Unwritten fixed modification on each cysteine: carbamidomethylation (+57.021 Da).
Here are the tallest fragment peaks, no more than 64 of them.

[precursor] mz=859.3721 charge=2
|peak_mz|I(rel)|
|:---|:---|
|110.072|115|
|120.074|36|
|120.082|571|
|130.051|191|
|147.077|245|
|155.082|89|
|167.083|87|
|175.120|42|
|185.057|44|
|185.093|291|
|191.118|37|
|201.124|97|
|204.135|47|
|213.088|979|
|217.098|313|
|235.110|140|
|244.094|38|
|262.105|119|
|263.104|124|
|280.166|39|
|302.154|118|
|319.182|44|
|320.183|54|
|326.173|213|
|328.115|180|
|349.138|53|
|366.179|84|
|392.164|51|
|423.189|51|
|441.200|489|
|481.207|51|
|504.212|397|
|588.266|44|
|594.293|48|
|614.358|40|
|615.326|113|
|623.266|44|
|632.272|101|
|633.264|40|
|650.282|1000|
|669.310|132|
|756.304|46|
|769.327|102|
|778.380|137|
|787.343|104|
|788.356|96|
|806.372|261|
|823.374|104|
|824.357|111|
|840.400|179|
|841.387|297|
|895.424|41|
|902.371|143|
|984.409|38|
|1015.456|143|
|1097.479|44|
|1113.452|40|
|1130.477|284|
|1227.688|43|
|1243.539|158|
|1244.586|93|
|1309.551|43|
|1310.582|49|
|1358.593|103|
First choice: FDPDLDLDHPGFSDQ (high)
Modifications: none; Calculated mass: 1716.7267 Da; Share of listed intensity explained: 55%; Observed mass: 1716.730 Da; Order not fixed by the main ion series: F1-D2, D4-L5, P10-F12
What each peak is: 650.282 (y6); 120.082 (imm(F)); 441.200 (int DPDL); 504.212 (int PGFSD); 1130.477 (y10); 147.077 (y1); 326.173 (int PDL); 130.051 (y1-NH3); 328.115 (int DPD); 902.371 (y8); 1015.456 (y9); 235.110 (a2); 669.310 (int PDLDLD); 263.104 (b2); 262.105 (y2); 302.154 (int PGF); 110.072 (imm(H)); 787.343 (y7); 1358.593 (y12); 769.327 (y7-H2O); 632.272 (y6-H2O); 366.179 (int LDH); 349.138 (y3); 481.207 (int DLDH); 588.266 (b5); 1113.452 (y10-NH3); 244.094 (y2-H2O)

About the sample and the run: Organism: Homo sapiens. The fragments were produced by HCD.